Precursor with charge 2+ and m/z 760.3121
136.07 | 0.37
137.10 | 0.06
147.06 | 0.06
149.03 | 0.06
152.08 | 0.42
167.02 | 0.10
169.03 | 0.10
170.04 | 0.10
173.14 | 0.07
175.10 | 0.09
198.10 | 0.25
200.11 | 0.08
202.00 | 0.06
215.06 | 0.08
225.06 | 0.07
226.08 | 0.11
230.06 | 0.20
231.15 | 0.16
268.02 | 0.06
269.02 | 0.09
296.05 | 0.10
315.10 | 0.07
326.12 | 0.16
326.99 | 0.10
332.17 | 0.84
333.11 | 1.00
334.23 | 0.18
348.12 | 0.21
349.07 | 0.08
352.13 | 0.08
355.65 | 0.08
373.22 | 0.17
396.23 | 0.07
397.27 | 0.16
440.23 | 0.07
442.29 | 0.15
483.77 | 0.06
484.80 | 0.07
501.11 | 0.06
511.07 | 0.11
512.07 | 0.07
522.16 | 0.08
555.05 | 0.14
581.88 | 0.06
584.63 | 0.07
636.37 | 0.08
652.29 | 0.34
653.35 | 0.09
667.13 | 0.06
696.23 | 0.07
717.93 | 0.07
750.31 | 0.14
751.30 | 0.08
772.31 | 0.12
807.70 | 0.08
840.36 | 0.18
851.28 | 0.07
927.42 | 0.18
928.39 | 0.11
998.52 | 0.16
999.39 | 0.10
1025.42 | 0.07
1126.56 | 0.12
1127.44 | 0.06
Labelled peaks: 175.10 -> y1 +R, 373.22 -> y3 +PT, 750.31 -> y6 +PLS(ph), 851.28 -> y7 +T, 1025.42 -> y9 +SS, 225.06 -> b2 +S(ph)G, 296.05 -> b3 +A, 442.29 -> y4-H3PO4, 522.16 -> y4-H2O, 636.37 -> y5-NH3, 652.29 -> y6-H3PO4, 840.36 -> y8-H3PO4, 927.42 -> y9-H3PO4, 998.52 -> y10-H3PO4, 1126.56 -> y11-H3PO4, 198.10 -> b3-H3PO4, 326.12 -> b4-H3PO4, 397.27 -> b5-H3PO4, 268.02 -> a3, 396.23 -> a4, 928.39 -> y9-H3PO4 isotope, 999.39 -> y10-H3PO4 isotope, 1127.44 -> y11-H3PO4 isotope
Best match: S(ph)GAQASSTPLS(ph)PTR
Confidence: high
Other candidates: none
Elemental formula: C55H96N18O28P2; Mass error: -1.3 ppm; Matched intensity: 33%; Backbone bonds with an ion: 7 of 13; Order not shown by the fragments: S1-G2, Q4-A5, P9-S11, P12-T13

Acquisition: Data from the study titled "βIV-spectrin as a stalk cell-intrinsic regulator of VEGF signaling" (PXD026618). The biological material was derived from Mus musculus. Sample details: material: endothelial cells; extract: phosphopeptide enrichment, TiO2. Source instrument: Orbitrap Fusion Lumos. Low-resolution MS/MS; allow 0.5 m/z on fragment masses.